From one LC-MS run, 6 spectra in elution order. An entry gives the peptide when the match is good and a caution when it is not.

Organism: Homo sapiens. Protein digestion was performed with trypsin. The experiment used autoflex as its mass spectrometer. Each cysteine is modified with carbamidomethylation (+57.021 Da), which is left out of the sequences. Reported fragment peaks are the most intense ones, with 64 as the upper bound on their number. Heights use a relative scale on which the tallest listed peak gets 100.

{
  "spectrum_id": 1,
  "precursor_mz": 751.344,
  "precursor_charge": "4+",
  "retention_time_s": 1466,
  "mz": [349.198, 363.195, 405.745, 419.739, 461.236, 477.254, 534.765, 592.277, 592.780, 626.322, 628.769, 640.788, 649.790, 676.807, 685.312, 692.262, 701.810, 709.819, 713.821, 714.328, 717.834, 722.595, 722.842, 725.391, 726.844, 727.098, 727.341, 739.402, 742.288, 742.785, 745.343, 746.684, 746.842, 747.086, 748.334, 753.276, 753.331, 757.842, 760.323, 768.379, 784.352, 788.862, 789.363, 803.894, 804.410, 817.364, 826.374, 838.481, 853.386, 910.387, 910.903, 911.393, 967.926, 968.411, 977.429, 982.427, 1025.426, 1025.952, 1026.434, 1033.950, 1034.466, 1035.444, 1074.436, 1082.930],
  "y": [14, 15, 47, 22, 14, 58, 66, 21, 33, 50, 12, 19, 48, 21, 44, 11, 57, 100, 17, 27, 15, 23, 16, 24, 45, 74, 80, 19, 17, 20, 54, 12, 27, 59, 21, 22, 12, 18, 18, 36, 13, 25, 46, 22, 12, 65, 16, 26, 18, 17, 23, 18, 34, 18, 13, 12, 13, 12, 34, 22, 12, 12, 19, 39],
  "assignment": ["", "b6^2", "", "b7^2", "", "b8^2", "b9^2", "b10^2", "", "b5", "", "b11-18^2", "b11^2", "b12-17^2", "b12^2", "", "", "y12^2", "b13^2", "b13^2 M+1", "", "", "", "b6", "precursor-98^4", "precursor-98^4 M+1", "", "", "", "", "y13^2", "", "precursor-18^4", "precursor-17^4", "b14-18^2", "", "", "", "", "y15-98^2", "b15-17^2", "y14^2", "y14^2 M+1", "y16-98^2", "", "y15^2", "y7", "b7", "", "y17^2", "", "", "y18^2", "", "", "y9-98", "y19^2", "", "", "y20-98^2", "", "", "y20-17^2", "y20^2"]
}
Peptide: RKPEDVLDDDDAGSAPLKS(+79.97)SGQHQNDK
Confidence: toss-up
Other possibilities: RKPEDVLDDDDAGSAPLKSS(+79.97)GQHQNDK (toss-up)
Positional isomers that this scan does not fully resolve.
Protein match: Basigin (BSG, P35613)
Residues: 349-375

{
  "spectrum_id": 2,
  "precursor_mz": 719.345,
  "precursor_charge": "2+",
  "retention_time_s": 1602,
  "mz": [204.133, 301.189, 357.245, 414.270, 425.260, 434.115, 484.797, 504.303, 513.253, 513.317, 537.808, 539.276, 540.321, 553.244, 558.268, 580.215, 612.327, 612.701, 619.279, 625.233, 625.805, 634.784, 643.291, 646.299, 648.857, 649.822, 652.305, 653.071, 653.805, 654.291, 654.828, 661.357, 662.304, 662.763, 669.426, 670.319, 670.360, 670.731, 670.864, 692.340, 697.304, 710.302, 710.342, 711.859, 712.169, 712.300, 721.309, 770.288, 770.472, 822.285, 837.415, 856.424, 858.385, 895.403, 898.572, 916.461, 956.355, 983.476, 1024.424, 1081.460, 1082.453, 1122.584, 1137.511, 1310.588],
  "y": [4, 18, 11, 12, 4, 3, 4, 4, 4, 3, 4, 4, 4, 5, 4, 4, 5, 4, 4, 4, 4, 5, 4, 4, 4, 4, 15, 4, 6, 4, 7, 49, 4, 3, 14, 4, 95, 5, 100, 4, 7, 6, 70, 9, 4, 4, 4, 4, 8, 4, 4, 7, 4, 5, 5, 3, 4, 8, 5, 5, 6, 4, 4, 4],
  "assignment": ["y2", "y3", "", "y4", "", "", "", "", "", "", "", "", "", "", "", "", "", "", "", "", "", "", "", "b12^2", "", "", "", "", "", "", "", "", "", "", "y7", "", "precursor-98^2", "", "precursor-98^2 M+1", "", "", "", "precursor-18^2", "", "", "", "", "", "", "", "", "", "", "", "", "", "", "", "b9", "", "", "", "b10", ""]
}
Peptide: KTS(+79.97)EDQAAILPGK
Confidence: toss-up
Other possibilities: KT(+79.97)SEDQAAILPGK (toss-up)
Positional isomers that this scan does not fully resolve.
Protein match: Nuclear factor of activated T-cells, cytoplasmic 3 (NFATC3, Q12968)
Residues: 342-354

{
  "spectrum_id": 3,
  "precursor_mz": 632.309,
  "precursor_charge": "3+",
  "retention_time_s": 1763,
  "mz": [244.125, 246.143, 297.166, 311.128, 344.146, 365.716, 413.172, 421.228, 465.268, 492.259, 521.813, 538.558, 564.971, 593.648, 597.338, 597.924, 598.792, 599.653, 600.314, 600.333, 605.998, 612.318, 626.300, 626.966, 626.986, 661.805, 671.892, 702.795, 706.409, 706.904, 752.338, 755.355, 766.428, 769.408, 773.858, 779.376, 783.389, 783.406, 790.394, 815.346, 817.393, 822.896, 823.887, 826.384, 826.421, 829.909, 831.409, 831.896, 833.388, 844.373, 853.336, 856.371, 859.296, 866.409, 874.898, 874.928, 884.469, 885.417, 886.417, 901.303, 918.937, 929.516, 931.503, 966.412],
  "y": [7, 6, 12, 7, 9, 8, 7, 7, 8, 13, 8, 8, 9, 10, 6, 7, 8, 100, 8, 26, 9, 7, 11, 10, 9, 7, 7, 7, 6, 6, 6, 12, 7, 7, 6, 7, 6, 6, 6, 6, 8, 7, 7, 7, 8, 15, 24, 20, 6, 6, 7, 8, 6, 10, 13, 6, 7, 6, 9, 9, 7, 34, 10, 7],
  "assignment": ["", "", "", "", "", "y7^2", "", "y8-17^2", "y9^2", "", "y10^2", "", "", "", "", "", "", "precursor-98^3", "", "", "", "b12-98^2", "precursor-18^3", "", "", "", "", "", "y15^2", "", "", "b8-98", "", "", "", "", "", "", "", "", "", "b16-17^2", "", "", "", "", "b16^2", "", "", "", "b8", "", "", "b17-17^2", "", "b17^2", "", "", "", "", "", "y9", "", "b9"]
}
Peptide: RCS(+79.97)AGLGALAQRPGSVSK
Confidence: very likely
PTMs: phosphorylation on S3
Protein match: BTB/POZ domain-containing protein KCTD5 (KCTD5, Q9NXV2)
Residues: 27-44

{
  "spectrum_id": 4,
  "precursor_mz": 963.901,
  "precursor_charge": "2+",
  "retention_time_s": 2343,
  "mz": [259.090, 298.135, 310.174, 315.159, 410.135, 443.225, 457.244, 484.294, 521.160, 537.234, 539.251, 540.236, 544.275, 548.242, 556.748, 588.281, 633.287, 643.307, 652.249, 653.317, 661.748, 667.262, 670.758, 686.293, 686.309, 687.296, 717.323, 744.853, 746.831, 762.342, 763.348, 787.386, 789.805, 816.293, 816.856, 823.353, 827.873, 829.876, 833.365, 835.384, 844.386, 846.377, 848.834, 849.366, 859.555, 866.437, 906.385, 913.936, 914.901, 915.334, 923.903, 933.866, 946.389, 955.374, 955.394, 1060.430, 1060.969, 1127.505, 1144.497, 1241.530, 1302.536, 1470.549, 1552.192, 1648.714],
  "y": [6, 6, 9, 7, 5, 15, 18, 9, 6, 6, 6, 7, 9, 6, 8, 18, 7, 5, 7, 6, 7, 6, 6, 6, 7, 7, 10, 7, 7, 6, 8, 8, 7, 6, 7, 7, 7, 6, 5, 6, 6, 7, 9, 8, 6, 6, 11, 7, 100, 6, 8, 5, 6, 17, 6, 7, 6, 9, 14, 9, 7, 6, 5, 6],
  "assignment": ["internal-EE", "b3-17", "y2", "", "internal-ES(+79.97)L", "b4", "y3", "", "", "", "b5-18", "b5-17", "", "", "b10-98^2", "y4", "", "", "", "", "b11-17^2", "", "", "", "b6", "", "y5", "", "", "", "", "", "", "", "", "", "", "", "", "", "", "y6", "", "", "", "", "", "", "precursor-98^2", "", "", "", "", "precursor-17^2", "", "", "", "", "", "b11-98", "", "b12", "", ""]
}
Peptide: AKDQNES(+79.97)LDEEMFYK
Confidence: near certain
PTMs: phosphorylation on S7
Protein match: Fermitin family homolog 2 (FERMT2, Q96AC1)
Residues: 660-674

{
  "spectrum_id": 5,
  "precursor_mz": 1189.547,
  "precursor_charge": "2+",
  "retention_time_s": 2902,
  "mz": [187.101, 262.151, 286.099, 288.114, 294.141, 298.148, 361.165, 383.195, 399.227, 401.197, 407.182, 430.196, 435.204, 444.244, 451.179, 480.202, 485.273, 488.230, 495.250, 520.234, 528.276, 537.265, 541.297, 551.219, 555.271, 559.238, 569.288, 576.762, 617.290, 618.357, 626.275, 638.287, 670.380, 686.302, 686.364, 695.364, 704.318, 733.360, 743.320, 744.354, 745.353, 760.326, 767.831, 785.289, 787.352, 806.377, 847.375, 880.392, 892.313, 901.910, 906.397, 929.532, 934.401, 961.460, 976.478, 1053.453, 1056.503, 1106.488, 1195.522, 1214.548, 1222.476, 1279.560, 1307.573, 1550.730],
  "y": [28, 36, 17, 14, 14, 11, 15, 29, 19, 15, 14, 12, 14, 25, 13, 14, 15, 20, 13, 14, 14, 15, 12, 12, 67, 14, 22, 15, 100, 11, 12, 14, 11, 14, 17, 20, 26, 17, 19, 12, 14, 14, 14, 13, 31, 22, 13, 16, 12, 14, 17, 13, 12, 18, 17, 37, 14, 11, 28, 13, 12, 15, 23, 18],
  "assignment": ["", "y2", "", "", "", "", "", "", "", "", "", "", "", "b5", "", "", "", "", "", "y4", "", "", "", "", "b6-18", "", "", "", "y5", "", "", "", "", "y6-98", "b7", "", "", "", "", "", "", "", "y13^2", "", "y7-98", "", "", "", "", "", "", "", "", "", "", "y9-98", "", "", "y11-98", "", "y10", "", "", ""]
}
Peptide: SVVASELSALQAAEHTS(+79.97)PEESR
Confidence: likely
Other possibilities: SVVASELSALQAAEHT(+79.97)SPEESR (long shot)
Positional isomers that this scan does not fully resolve.
Protein match: BEN domain-containing protein 7 (BEND7, Q8N7W2)
Residues: 244-265

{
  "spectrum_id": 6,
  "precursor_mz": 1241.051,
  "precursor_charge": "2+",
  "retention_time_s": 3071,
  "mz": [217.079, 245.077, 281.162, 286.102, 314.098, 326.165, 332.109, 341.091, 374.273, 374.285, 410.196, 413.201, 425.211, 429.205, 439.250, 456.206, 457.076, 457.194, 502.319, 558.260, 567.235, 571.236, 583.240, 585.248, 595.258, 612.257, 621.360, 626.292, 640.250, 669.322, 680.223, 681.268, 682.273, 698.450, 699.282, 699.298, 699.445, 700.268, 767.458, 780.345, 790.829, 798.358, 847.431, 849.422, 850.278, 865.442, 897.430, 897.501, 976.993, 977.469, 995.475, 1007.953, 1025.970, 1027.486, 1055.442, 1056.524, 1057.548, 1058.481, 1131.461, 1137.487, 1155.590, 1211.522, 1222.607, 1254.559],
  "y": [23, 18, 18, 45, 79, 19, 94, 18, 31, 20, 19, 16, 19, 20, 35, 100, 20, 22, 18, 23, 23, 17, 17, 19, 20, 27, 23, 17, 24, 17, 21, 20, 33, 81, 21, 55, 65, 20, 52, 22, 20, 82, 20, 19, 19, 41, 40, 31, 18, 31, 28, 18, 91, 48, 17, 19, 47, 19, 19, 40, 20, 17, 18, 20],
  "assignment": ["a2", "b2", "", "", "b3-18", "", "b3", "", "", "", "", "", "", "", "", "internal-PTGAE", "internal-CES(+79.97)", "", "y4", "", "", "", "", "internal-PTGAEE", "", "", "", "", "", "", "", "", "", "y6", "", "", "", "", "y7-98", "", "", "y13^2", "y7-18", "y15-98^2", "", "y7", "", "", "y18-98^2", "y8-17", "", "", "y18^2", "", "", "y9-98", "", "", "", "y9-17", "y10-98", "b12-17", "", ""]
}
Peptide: EDSVPTGAEENVVCES(+79.97)PVEIIK
Confidence: very likely
PTMs: phosphorylation on S16
Protein match: Breast carcinoma-amplified sequence 1 (BCAS1, O75363)
Residues: 384-405